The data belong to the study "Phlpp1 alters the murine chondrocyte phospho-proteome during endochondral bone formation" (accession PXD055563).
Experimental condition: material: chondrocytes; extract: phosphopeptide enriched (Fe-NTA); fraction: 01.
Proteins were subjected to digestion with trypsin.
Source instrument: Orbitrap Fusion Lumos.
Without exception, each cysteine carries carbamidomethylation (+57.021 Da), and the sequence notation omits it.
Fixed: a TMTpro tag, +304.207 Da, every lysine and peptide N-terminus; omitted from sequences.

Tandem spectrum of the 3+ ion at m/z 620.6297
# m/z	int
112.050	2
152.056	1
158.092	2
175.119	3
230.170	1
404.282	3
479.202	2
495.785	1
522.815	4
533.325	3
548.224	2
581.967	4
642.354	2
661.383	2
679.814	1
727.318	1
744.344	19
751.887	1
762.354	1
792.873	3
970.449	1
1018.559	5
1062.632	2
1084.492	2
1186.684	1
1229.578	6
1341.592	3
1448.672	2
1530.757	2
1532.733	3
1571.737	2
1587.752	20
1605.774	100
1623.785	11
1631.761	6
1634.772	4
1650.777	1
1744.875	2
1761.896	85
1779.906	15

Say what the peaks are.
175.119 y1 | 479.202 y4 | 404.282 b1 | 533.325 b2 | 661.383 b3 | 1018.559 b6 | 158.092 y1-NH3 | 548.224 y5-H3PO4 | 744.344 y7-H3PO4 | 1229.578 y11-H3PO4 | 679.814 y12-H3PO4++ | 642.354 b9-H3PO4++ | 762.354 b10-H2O++ | 1530.757 b11-H3PO4

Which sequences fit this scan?
VEQNSRPVS(+79.97)CSGR (0.95)

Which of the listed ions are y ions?
y1 and y4.

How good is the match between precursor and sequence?
A theoretical m/z of 620.6300 puts the error at -0.5 ppm.

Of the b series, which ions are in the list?
b1, b2, b3 and b6.